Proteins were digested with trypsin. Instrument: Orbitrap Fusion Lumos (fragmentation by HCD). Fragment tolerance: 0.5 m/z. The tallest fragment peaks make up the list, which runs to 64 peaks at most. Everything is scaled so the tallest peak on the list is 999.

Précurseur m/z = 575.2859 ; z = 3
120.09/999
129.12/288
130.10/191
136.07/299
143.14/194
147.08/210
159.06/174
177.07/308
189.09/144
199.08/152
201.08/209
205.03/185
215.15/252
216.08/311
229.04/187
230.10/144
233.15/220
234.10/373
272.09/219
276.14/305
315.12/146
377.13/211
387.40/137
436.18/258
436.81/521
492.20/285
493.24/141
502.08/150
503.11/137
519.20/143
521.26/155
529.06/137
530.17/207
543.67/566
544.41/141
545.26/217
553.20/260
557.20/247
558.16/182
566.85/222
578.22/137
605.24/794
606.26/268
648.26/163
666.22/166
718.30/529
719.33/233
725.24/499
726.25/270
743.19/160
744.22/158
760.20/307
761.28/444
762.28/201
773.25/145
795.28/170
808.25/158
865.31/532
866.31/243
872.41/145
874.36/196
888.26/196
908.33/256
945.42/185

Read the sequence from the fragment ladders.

For the precursor at m/z 575.2859 in charge state 3+, the neutral mass is 1722.836 Da.

y ions, from the C-terminus, starting at water plus a proton (19.018):
y1 147.08: +128.06 = K/Q
y2 276.14: +129.06 = E
y3 377.13: +100.99 = T
y4 492.20: +115.07 = D
y5 605.24: +113.04 = L/I
y6 718.30: +113.06 = L/I
y7 865.31: +147.01 = F
Difference between MH+ and the last y ion: 858.53 = residues not identified by this step

b ladder, starting at 1.007 for a proton, read from the N-terminus:
b2 216.08: +215.07 = perhaps K/Q + S, or N + T (order unknown)
b 530.17: +314.09 = perhaps K/Q + W (order unknown)
b 760.20: +230.03 = perhaps D + D, or E + T, or M + V (order unknown)

Across the two ladders, b 760.20 to the complement of y 865.31: 99.34 = V

Partial sequence: <215.07><314.09><230.03>VFLLDTE(K/Q). Mass does not tell L from I, so L stands for either.

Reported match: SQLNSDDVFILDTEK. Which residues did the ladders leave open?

215.07: SQ, 215.091 by calculation
314.09: LNS, 314.159 by calculation
230.03: DD, 230.054 by calculation
Calculated mass 1722.831 Da; observed 1722.836 Da.

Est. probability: 0.99
Identified fragments:
immonium F: 120.09
y5+: 605.24
y7+: 865.31
y6+: 718.30
b13++: 725.24
b2+: 216.08
b7+: 760.20
y2+: 276.14
y4+: 492.20
y5+ iso1: 606.26
y7+ iso1: 866.31
y6+ iso1: 719.33
y3+: 377.13
y1+: 147.08
b5+: 530.17
y3++: 189.09